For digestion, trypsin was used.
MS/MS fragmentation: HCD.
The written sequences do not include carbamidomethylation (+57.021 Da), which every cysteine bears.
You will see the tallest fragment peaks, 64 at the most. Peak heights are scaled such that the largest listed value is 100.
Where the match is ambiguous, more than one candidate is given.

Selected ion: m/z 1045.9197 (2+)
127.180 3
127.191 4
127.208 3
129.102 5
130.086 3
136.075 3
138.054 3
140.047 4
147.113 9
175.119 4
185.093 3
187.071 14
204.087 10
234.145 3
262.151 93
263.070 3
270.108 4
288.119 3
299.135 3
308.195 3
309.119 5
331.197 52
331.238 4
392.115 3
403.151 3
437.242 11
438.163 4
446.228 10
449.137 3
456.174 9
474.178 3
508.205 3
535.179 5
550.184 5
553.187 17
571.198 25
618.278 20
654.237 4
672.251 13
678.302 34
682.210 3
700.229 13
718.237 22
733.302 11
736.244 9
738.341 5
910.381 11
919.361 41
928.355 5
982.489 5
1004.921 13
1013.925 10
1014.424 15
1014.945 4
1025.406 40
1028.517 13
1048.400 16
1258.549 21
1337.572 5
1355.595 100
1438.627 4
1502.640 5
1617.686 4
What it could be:
* EGTGEDM(ox)PPLEGEDGDDPSK | 99%
Modified residues: oxidation on M7
Calculated monoisotopic mass: 2089.8270 Da
Neutral mass: 2089.825 Da
Cleavage: one end was not made by the enzyme
Stretches of unproven order: E1-G2, G4-E5, P9-L10, G12-E13, G15-D16
Peak identities: 147.113 (y1 +K); 234.145 (y2 +S); 331.197 (y3 +P); 446.228 (y4 +D); 618.278 (y6 +GD); 733.302 (y7 +D); 919.361 (y9 +GE); 1048.400 (y10 +E); 1258.549 (y12 +PL); 1355.595 (y13 +P); 678.302 (y13^2+); 1502.640 (y14 +M(ox)); 1617.686 (y15 +D); 187.071 (b2 +EG); 288.119 (b3 +T); 474.178 (b5 +GE); 736.244 (b7 +DM(ox)); 129.102 (y1-H2O); 130.086 (y1-NH3); 1337.572 (y13-H2O); 1438.627 (y14-CH4SO); 270.108 (b3-H2O); 456.174 (b5-H2O); 571.198 (b6-H2O); 672.251 (b7-CH4SO); 718.237 (b7-H2O); 1025.406 (b10-H2O); 1013.925 (p-CH4SO^2+); 185.093 (internal-PS); 263.070 (internal-DM(ox)); 308.195 (internal-PPL); 392.115 (internal-EDM(ox)); 437.242 (internal-PPLE); 449.137 (internal-GEDM(ox)); 1014.424 (p-CH4SO^2+ iso1)